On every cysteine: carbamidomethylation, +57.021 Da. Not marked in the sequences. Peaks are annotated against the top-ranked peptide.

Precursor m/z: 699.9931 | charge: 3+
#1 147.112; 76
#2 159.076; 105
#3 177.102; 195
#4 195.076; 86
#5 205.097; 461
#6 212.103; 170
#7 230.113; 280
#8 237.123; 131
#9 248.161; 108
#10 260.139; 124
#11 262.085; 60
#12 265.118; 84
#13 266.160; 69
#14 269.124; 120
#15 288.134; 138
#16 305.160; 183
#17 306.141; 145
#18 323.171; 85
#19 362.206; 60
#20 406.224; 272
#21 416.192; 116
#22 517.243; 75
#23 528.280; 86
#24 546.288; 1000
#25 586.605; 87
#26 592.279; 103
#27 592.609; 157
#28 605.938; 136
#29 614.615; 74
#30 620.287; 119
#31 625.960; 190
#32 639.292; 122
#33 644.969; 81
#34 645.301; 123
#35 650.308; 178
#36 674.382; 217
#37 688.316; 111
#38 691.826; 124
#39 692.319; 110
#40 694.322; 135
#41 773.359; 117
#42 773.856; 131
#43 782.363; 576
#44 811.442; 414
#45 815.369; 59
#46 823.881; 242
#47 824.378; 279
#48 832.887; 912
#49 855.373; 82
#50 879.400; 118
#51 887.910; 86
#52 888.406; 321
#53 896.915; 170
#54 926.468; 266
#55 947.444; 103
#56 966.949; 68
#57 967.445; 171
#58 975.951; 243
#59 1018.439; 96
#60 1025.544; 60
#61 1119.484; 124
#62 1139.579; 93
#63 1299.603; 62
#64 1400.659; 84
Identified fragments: 147.112 is y(1) +K, 248.161 is y(2) +T, 362.206 is y(3) +N, 546.288 is y(5) +PS, 674.382 is y(6) +K, 811.442 is y(7) +H, 406.224 is y(7)^2, 926.468 is y(8) +D, 1025.544 is y(9) +V, 1139.579 is y(10) +N, 1299.603 is y(11) +C, 650.308 is y(11)^2, 1400.659 is y(12) +T, 782.363 is y(13)^2 +Y, 832.887 is y(14)^2 +T, 896.915 is y(15)^2 +Q, 947.444 is y(16)^2 +T, 975.951 is y(17)^2 +G, 205.097 is b(2) +FG, 306.141 is b(3) +T, 528.280 is y(5)-18, 691.826 is y(12)-18^2, 692.319 is y(12)-17^2, 773.359 is y(13)-18^2, 773.856 is y(13)-17^2, 823.881 is y(14)-18^2, 824.378 is y(14)-17^2, 887.910 is y(15)-18^2, 888.406 is y(15)-17^2, 966.949 is y(17)-18^2, 288.134 is b(3)-18, 416.192 is b(4)-18, 517.243 is b(5)-18, 177.102 is a(2), 694.322 is prec-17^3, 159.076 is int. GT, 212.103 is int. TQ-18, 230.113 is int. TQ, 237.123 is int. TY-28, 262.085 is int. TC, 265.118 is int. TY, 266.160 is int. HK
Best hit: FGTQTYTCNVDHKPSNTK
Match confidence: secure
Elemental formula: C89H136N26O31S | Mass error: -0.5 ppm | Backbone bonds with an ion: 16 of 17 | Stretches of unproven order: P14-S15

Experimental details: The sample originates from Homo sapiens. Sample conditions: material: serum antibodies; clinical group: pemphigus; extract: desmoglein affinity-purified (bound) fraction; method: LC-MS/MS, Q Exactive Plus. MS2 fragmentation method: HCD.